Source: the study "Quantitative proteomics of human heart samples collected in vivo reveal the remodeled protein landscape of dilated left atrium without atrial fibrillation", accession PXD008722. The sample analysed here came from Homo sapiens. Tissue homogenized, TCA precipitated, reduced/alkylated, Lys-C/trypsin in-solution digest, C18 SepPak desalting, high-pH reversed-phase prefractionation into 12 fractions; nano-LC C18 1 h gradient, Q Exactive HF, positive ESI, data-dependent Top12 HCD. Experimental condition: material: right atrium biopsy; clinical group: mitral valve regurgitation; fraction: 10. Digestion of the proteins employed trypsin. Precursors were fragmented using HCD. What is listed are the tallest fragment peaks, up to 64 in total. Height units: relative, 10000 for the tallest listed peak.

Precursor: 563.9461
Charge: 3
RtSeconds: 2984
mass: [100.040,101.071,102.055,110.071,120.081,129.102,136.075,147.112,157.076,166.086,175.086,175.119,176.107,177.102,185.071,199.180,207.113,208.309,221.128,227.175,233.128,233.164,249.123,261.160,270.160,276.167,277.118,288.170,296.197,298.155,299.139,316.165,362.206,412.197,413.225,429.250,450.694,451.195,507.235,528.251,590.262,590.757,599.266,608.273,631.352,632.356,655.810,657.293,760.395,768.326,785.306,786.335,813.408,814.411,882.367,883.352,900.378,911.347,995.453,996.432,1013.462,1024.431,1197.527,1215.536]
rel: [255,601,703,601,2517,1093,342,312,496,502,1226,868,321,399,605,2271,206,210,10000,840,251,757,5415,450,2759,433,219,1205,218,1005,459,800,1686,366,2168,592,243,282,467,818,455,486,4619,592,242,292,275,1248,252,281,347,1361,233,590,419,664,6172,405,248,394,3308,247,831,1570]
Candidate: TFLIW(ox)INEEDHTR
Match probability: 0.90
Alternative assignments: none
Elemental formula: C76H112N20O24
Theoretical neutral mass: 1688.8158 Da
Error: +0.4 ppm
Explained intensity: 78%
Protein's organism: Homo sapiens
Neutral mass: 1688.816 Da
Order not shown by the fragments: T1-F2
Fragment assignments:
- 102.055: imm(E)
- 110.071: imm(H)
- 120.081: imm(F)
- 175.119: y_1
- 199.180: internal-LI-CO
- 207.113: y_3++
- 221.128: a_2
- 227.175: internal-LI
- 233.164: internal-FL-CO
- 249.123: b_2
- 261.160: internal-FL
- 276.167: y_2
- 288.170: internal-IW(ox)-CO
- 316.165: internal-IW(ox)
- 362.206: b_3
- 413.225: y_3
- 429.250: internal-LIW(ox)
- 450.694: y_7++
- 507.235: y_8++
- 528.251: y_4
- 599.266: y_9-H2O++
- 608.273: y_9++
- 655.810: y_10-H2O++
- 657.293: y_5
- 768.326: y_6-H2O
- 786.335: y_6
- 882.367: y_7-H2O
- 883.352: y_7-NH3
- 900.378: y_7
- 995.453: y_8-H2O
- 996.432: y_8-NH3
- 1013.462: y_8
- 1197.527: y_9-H2O
- 1215.536: y_9